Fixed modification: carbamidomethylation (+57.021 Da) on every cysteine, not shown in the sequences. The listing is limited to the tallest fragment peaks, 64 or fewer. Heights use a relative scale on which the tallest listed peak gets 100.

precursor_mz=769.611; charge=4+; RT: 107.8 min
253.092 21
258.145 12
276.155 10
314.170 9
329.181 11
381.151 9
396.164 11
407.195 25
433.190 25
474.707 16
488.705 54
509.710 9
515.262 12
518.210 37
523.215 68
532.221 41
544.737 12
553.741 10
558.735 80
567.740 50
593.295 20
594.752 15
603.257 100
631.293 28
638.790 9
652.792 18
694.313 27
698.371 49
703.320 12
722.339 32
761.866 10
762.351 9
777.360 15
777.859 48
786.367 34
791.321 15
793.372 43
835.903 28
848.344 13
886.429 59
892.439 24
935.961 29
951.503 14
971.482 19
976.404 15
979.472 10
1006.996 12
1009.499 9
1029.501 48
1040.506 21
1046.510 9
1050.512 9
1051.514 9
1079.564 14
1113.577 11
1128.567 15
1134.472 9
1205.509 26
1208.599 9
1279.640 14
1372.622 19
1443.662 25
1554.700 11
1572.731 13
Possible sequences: {"DHQHICGQSAAVTVQADEVHVAESVMEK": 0.99}
Monoisotopic mass: 3074.4186 Da | Backbone bonds with an ion: 22 of 27 | Source protein: Deformed epidermal autoregulatory factor 1 homolog (DEAF1, O75398) | Order not shown by the fragments: D1-H2, A16-E18, S24-V25, E27-K28
Assigned peaks:
603.26: b11 2+
558.74: b10-H2O 2+
523.22: b9-H2O 2+
886.43: y16 2+
488.71: b8 2+
567.74: b10 2+
1029.50: y9
777.86: y14-NH3 2+
793.37: y7
532.22: b9 2+
518.21: b4
786.37: y14 2+
722.34: y6
935.96: y17 2+
631.29: b5
835.90: y15 2+
694.31: b13-H2O 2+
1205.51: b11
1443.66: y13
407.20: y3
892.44: y8
253.09: b2
593.30: y5
971.48: y18 2+
652.79: b12 2+
791.32: b6
976.40: b8
1128.57: y10
777.36: y14-H2O 2+
848.34: b7
703.32: b13 2+
258.15: y2-H2O
1007.00: y19 2+
1554.70: y14-NH3
329.18: int. TVQ
396.16: b6 2+
276.16: y2
1134.47: b10
381.15: b3
1050.51: y20 2+

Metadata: Sample: Homo sapiens. The sample: strain: K562; treatment: none (nuclear proteome); extract: nuclear extract, FASP digest; method: label-free, SAX fractionation; fraction: SAX pH 5. Proteins were proteolysed with trypsin. Fragmentation type: HCD.